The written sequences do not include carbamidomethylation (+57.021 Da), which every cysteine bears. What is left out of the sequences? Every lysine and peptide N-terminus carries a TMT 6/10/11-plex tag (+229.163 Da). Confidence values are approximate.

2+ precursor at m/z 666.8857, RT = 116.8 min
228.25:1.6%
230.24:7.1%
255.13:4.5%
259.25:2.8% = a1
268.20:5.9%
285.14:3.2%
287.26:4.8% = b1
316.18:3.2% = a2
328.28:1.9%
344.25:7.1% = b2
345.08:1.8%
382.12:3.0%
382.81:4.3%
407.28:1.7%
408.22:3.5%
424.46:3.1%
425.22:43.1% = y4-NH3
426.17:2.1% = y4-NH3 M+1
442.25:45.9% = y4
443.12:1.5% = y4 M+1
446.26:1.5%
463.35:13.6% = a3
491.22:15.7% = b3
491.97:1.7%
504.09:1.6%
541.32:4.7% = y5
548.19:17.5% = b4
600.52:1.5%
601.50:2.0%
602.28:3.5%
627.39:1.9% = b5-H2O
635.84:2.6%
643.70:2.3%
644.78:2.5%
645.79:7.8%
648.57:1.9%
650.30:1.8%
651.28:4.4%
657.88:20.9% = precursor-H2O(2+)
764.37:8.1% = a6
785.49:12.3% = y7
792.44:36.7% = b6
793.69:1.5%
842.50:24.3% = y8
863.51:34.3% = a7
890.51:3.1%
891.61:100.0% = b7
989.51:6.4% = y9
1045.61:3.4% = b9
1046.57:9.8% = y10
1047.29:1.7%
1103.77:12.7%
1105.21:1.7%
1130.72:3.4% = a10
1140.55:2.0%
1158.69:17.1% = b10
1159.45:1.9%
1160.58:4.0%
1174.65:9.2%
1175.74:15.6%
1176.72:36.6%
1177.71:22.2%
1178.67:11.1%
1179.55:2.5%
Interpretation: GGFGPFVPGLR
Estimated probability: 0.99
Next best: n/a
Chemical formula: C61[13C]4H98N15[15N]O14 | Monoisotopic mass: 1331.7553 Da | Precursor mass error: +1.2 ppm | Share of listed intensity explained: 69% | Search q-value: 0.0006 | Source protein: Ornithine aminotransferase (PAPYR_2291, A0ABQ8URU6) | Position in protein: 176-186

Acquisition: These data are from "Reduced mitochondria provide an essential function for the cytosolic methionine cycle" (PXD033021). Species: Paratrimastix pyriformis. The study maps the subcellular proteome of the free-living anaerobic flagellate Paratrimastix pyriformis, which has reduced mitochondria, using LOPIT. Differential centrifugation fractions were TMT-labelled, pooled into one multiplex and split into high-pH reversed-phase fractions, to assign proteins to organelles including those of one-carbon folate metabolism. Sample conditions: material: cells; tmt channels: differential centrifugation subcellular fractions (LOPIT). Digestion was done with trypsin. Mass spectrometer Orbitrap Fusion, fragmentation CID. Fragment tolerance: 0.5 m/z.